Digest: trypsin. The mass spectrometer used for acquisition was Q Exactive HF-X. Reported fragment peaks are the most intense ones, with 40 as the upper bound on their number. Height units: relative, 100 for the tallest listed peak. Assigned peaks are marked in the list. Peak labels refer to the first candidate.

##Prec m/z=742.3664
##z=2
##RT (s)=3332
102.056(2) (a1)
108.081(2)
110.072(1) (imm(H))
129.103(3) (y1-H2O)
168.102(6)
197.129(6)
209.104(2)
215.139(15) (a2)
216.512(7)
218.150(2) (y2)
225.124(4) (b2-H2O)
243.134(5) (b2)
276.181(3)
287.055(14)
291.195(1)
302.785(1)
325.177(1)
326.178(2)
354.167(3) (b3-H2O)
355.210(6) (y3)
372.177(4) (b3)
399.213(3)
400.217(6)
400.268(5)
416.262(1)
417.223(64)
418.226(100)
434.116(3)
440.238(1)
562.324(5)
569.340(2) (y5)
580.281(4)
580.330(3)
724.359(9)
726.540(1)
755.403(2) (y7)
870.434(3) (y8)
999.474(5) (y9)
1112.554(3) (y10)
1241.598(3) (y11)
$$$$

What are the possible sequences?
EIELEDGETIHAK
Assignment confidence: firm, 99%